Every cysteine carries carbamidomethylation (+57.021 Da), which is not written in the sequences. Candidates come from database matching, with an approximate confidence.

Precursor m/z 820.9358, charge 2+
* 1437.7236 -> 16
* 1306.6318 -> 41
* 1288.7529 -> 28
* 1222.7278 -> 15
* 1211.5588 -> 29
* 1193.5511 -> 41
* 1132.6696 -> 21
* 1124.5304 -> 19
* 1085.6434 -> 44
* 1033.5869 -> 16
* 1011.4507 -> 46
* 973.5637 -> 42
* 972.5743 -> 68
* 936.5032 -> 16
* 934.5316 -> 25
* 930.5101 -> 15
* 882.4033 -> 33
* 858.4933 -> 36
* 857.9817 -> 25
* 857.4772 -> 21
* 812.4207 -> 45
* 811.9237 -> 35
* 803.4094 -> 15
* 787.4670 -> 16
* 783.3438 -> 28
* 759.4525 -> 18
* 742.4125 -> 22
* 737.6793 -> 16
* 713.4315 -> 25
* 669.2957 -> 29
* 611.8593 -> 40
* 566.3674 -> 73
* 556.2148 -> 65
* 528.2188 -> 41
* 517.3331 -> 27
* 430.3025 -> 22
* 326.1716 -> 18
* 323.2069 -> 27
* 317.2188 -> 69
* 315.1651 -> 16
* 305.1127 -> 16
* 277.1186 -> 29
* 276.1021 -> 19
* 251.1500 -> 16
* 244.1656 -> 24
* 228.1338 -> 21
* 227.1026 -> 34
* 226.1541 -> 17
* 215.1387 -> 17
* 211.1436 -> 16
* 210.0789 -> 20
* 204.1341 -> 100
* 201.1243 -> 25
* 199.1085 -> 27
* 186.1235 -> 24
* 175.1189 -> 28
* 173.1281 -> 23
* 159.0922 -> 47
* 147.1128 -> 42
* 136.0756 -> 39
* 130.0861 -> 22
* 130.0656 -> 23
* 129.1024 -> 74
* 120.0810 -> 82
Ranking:
  [+42.0106]-DFNHINVELSLLGK	0.70
Measured neutral mass: 1639.857 Da
Matched peaks:
* 1437.7236 -> 16 "b12"
* 1306.6318 -> 41 "b11-18"
* 1288.7529 -> 28 "unassigned"
* 1222.7278 -> 15 "y11"
* 1211.5588 -> 29 "b10"
* 1193.5511 -> 41 "b10-18"
* 1132.6696 -> 21 "unassigned"
* 1124.5304 -> 19 "b9"
* 1085.6434 -> 44 "y10"
* 1033.5869 -> 16 "unassigned"
* 1011.4507 -> 46 "b8"
* 973.5637 -> 42 "unassigned"
* 972.5743 -> 68 "y9"
* 936.5032 -> 16 "unassigned"
* 934.5316 -> 25 "unassigned"
* 930.5101 -> 15 "unassigned"
* 882.4033 -> 33 "b7"
* 858.4933 -> 36 "unassigned"
* 857.9817 -> 25 "unassigned"
* 857.4772 -> 21 "unassigned"
* 812.4207 -> 45 "parent-17^2"
* 811.9237 -> 35 "parent-18^2"
* 803.4094 -> 15 "unassigned"
* 787.4670 -> 16 "unassigned"
* 783.3438 -> 28 "b6"
* 759.4525 -> 18 "y7"
* 742.4125 -> 22 "y13^2"
* 737.6793 -> 16 "unassigned"
* 713.4315 -> 25 "unassigned"
* 669.2957 -> 29 "b5"
* 611.8593 -> 40 "y11^2"
* 566.3674 -> 73 "unassigned"
* 556.2148 -> 65 "b4"
* 528.2188 -> 41 "a4"
* 517.3331 -> 27 "y5"
* 430.3025 -> 22 "y4"
* 326.1716 -> 18 "unassigned"
* 323.2069 -> 27 "unassigned"
* 317.2188 -> 69 "y3"
* 315.1651 -> 16 "unassigned"
* 305.1127 -> 16 "b2"
* 277.1186 -> 29 "a2"
* 276.1021 -> 19 "unassigned"
* 251.1500 -> 16 "HI internal"
* 244.1656 -> 24 "unassigned"
* 228.1338 -> 21 "IN internal"
* 227.1026 -> 34 "unassigned"
* 226.1541 -> 17 "unassigned"
* 215.1387 -> 17 "unassigned"
* 211.1436 -> 16 "unassigned"
* 210.0789 -> 20 "unassigned"
* 204.1341 -> 100 "y2"
* 201.1243 -> 25 "LS internal"
* 199.1085 -> 27 "unassigned"
* 186.1235 -> 24 "y2-18"
* 175.1189 -> 28 "unassigned"
* 173.1281 -> 23 "LS-28 internal"
* 159.0922 -> 47 "unassigned"
* 147.1128 -> 42 "y1"
* 136.0756 -> 39 "unassigned"
* 130.0861 -> 22 "y1-17"
* 130.0656 -> 23 "unassigned"
* 129.1024 -> 74 "y1-18"
* 120.0810 -> 82 "F immonium"

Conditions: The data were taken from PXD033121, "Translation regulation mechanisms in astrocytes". Organism(s): Mus musculus. The peptides result from digestion with trypsin. Which instrument and fragmentation? Q Exactive HF and HCD.